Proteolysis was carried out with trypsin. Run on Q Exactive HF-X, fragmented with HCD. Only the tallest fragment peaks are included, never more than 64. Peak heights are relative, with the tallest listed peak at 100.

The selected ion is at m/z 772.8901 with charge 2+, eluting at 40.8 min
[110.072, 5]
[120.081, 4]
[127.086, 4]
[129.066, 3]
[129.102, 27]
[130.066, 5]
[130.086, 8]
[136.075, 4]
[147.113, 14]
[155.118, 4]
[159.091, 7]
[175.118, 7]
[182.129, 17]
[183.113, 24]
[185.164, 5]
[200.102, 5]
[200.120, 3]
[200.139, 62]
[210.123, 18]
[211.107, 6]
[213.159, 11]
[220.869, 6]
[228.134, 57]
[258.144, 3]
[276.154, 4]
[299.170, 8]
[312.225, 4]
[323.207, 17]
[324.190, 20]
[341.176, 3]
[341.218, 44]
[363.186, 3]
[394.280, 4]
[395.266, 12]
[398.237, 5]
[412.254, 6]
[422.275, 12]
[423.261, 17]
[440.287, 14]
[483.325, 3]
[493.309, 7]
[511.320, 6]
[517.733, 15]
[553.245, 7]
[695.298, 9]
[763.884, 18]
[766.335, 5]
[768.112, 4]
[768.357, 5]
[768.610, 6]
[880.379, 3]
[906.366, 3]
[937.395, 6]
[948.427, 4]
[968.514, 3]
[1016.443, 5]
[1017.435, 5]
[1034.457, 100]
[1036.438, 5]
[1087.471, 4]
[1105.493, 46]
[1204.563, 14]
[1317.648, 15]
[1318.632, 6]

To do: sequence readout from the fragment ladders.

From precursor m/z 772.8901 and charge 2+, the neutral mass comes to 1543.766 Da.

The y-ion series, read from the C-terminus, with a start of 19.018 (water plus a proton):
y1 147.113: +128.095 = K
y2 276.154: +129.041 = E
y3 363.186: +87.032 = S
y? 695.298: +332.112 = a stretch that the mass alone does not identify
y? 766.335: +71.037 = A
y? 880.379: +114.044 = N
y? 937.395: +57.016 = G
y? 1034.457: +97.062 = P
y? 1105.493: +71.036 = A
y? 1204.563: +99.070 = V
y? 1317.648: +113.085 = L/I
MH+ minus the last y ion: 227.12 = possibly A + R, or L/I + N, or Q + V

Start at 1.007 (a proton) and follow the b series from the N-terminus:
b2 228.134: +227.127 = possibly A + R, or L/I + N, or Q + V
b3 341.218: +113.084 = L/I
b4 440.287: +99.069 = V
b5 511.320: +71.033 = A

What the steps support is [gap 227.127]LVAPGNA[gap 332.112]SEK; they leave the rest open. L = Leu or Ile.

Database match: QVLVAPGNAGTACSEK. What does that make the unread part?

227.127: QV, 227.127 by calculation
332.112: GTAC, 332.115 by calculation
Its calculated mass is 1543.766 Da, and the precursor gives 1543.766.

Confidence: confident, 99%
Matched peaks: y1 at 147.113, y2 at 276.154, y3 at 363.186, y7 at 695.298, y8 at 766.335, y9 at 880.379, y10 at 937.395, y11 at 1034.457, y11^2 at 517.733, y12 at 1105.493, y12^2 at 553.245, y13 at 1204.563, y14 at 1317.648, b2 at 228.134, b3 at 341.218, b4 at 440.287, b5 at 511.320, y1-18 at 129.102, y1-17 at 130.086, y2-18 at 258.144, y11-18 at 1016.443, y11-17 at 1017.435, y12-18 at 1087.471, b2-18 at 210.123, b2-17 at 211.107, b3-18 at 323.207, b3-17 at 324.190, b4-18 at 422.275, b4-17 at 423.261, b5-18 at 493.309, a2 at 200.139, a5 at 483.325, parent-18^2 at 763.884, internal-AG at 129.066, internal-VL-28 at 185.164, internal-VL at 213.159, internal-VLV at 312.225